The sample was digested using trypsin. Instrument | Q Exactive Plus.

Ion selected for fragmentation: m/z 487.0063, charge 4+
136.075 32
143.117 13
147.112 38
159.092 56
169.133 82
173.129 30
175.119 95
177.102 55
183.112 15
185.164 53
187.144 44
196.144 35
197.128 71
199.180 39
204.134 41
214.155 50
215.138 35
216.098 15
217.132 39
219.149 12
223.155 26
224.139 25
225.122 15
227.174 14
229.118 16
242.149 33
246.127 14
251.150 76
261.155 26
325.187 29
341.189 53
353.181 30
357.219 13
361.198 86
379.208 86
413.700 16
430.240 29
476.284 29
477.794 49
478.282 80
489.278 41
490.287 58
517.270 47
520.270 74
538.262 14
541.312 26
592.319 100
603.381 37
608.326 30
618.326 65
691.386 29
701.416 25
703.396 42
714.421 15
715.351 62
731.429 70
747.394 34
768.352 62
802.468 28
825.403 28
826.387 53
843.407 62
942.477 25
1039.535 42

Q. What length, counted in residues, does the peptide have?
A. 17 amino acid residues.

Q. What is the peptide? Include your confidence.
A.
1. HLQVNVTNPVQC(pam)SLHGK 0.90

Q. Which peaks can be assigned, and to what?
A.
147.112 → y1
204.134 → y2
341.189 → y3
541.312 → y5
715.351 → y6
843.407 → y7
942.477 → y8
1039.535 → y9
520.270 → y9++
251.150 → b2
379.208 → b3
478.282 → b4
592.319 → b5
691.386 → b6
825.403 → y7-H2O
826.387 → y7-NH3
413.700 → y7-NH3++
361.198 → b3-H2O
223.155 → a2
325.187 → int. PVQ

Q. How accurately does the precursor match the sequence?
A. With a calculated m/z of 487.0073, the error comes to -2.0 ppm.

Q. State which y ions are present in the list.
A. y1, y2, y3, y5, y6, y7, y8 and y9.

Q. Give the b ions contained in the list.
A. b2, b3, b4, b5 and b6.

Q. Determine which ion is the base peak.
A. For m/z 592.319, the assignment is b5: the first 5 residues (HLQVN), charge 1+.